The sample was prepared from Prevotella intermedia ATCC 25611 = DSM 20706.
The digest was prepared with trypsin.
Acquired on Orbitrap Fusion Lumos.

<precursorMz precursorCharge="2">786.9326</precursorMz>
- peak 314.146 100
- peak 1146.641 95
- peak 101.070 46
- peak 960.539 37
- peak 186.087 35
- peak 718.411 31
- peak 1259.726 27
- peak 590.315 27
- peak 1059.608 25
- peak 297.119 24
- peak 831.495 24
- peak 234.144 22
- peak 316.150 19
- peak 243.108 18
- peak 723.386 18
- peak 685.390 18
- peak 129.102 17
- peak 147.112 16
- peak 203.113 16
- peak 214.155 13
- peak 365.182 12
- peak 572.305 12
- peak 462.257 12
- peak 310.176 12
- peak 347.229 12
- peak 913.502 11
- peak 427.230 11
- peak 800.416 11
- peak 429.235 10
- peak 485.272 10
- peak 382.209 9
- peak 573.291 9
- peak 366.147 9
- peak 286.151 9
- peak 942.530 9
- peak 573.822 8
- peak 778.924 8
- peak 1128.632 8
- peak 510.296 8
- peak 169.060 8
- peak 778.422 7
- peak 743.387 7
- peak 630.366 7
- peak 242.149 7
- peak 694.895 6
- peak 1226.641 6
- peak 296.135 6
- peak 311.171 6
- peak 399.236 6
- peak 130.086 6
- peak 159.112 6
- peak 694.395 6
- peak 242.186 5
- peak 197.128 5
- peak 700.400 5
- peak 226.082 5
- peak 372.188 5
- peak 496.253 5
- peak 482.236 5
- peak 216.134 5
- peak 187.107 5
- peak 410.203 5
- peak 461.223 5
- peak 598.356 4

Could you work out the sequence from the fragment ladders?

The neutral mass of the precursor (m/z 786.9326, 2+) is 1571.851 Da.

Reading from the C-terminal end, the y series starts at water plus a proton (19.018):
y1 147.112: +128.094 = K
y2 234.144: +87.032 = S
y3 347.229: +113.085 = L/I
y4 462.257: +115.028 = D
y5 590.315: +128.058 = Q
y6 718.411: +128.096 = K
y7 831.495: +113.084 = L/I
y8 960.539: +129.044 = E
y9 1059.608: +99.069 = V
y10 1146.641: +87.033 = S
y11 1259.726: +113.085 = L/I
From the last y ion up to MH+: 313.13 = a gap, left open

Here is the b series, read from the N-terminus and starting from a proton (1.007):
b2 186.087: +185.080 = a gap that could be A + N, or G + Q
b3 314.146: +128.059 = Q
b4 427.230: +113.084 = L/I
b 1226.641: +799.411 = a gap, left open
MH+ minus water minus the last b ion: 328.21 = a gap, left open

These steps get as far as [185.080]QLSVELKQDLSK, leaving the gaps open. Any L could be I.

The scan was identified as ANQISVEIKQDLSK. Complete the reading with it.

Gap 185.080 -> AN (185.080)
Peptide mass: 1571.852 Da (calculated).

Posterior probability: 99%
Assignments: 101.070 immonium Q, 129.102 y1-18, 130.086 y1-17, 147.112 y1, 159.112 internal-SV-28, 169.060 b2-17, 186.087 b2, 187.107 internal-SV, 214.155 internal-QI-28, 216.134 y2-18, 234.144 y2, 242.149 internal-QI, 242.186 internal-IK, 243.108 internal-NQ, 286.151 a3, 296.135 b3-18, 297.119 b3-17, 314.146 b3, 316.150 internal-SVE, 347.229 y3, 372.188 internal-KQD, 399.236 a4, 410.203 b4-17, 427.230 b4, 429.235 internal-ISVE, 462.257 y4, 485.272 internal-IKQD, 496.253 b5-18, 572.305 y5-18, 573.291 y5-17, 573.822 y10^2, 590.315 y5, 630.366 y11^2, 685.390 y12-18^2, 694.395 y12^2, 694.895 y12^2 13C, 700.400 y6-18, 718.411 y6, 778.422 p-17^2, 778.924 p-17^2 13C, 831.495 y7, 942.530 y8-18, 960.539 y8, 1059.608 y9, 1128.632 y10-18, 1146.641 y10, 1226.641 b11, 1259.726 y11